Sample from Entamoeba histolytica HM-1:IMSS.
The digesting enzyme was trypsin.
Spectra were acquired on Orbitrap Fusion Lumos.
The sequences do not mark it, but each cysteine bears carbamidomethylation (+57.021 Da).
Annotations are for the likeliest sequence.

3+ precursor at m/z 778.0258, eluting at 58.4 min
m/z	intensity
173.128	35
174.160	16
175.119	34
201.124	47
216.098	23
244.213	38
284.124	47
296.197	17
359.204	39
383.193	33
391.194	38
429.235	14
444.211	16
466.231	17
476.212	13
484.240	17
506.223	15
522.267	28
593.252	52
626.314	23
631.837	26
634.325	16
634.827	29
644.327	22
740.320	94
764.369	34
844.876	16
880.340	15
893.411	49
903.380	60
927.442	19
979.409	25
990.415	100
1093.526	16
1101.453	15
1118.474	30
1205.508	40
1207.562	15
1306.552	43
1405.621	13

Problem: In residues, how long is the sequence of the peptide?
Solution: 21 residues long.

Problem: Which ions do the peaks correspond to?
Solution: [(175.119, "y_1"), (391.194, "y_3"), (506.223, "y_4"), (593.252, "y_5"), (740.320, "y_6"), (903.380, "y_7"), (990.415, "y_8"), (1118.474, "y_9"), (1205.508, "y_10"), (1306.552, "y_11"), (1405.621, "y_12"), (844.876, "y_15^2"), (201.124, "b_2"), (429.235, "b_4"), (644.327, "b_6"), (927.442, "b_9"), (1101.453, "y_9-NH3"), (296.197, "b_3-H2O"), (626.314, "b_6-H2O"), (173.128, "a_2"), (216.098, "int SQ"), (284.124, "int PGE"), (383.193, "int PGEV"), (444.211, "int IDSQ"), (484.240, "int PGEVT")]

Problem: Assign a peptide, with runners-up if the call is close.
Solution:
  VTIDSQPGEVTSQSYFSDSER - 99%

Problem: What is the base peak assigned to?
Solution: m/z 990.415 = y_8; the last 8 residues (SYFSDSER), charge 1+.